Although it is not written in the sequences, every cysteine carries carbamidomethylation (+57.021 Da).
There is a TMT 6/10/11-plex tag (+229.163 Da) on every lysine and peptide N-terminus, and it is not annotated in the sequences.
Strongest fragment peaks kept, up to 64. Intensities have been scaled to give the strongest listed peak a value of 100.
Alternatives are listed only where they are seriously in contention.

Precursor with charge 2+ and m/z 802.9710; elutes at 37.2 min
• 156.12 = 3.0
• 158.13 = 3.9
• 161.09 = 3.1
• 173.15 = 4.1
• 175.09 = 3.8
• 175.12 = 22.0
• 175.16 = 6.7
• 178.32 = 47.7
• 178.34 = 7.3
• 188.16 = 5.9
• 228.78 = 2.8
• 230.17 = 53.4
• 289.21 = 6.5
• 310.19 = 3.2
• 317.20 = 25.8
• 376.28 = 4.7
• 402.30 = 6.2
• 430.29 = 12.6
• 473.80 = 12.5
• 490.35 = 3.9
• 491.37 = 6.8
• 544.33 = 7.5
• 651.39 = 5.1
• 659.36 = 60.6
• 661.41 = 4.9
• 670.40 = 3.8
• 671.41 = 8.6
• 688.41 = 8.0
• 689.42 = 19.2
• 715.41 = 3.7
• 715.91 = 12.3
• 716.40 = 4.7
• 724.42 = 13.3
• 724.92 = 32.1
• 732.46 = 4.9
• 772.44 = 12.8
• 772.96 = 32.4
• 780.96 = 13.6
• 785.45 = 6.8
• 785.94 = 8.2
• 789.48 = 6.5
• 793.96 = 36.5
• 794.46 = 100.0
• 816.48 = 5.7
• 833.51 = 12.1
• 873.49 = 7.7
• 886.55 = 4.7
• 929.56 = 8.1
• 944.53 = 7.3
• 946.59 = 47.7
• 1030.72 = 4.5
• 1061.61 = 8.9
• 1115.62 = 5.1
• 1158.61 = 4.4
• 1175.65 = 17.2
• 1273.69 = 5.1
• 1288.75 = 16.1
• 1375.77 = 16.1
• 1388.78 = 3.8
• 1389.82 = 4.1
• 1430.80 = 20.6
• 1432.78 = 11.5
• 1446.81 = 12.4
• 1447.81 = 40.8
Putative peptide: SLNDITAKER [near certain, 99%]
Modifications: only the fixed ones | Elemental formula: C63[13C]8H123N17[15N]2O22 | Monoisotopic mass: 1603.9299 Da | Error: -1.5 ppm | Cleavages seen: 9 of 9 | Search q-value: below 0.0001 | Organism: Homo sapiens | Measured neutral mass: 1603.927 Da | Order not fixed by the main ion series: none
Identified fragments:
175.12  y1
230.17  cleaved tag
289.21  a1
317.20  b1
402.30  a2
430.29  b2
473.80  y6(2+)
544.33  b3
651.39  b8(2+)
659.36  b4
661.41  y3
715.91  b9(2+)
732.46  y4
772.44  b5
793.96  p-H2O(2+)
794.46  p-NH3(2+)
816.48  y5-NH3
833.51  y5
873.49  b6
929.56  y6-NH3
944.53  b7
946.59  y6
1061.61  y7
1175.65  y8
1288.75  y9

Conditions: Organism of origin: Homo sapiens. Recorded for this sample: material: cultured cells. The protein sample was treated with trypsin for digestion. The instrument in this experiment was Orbitrap Fusion Lumos; ions were fragmented by HCD.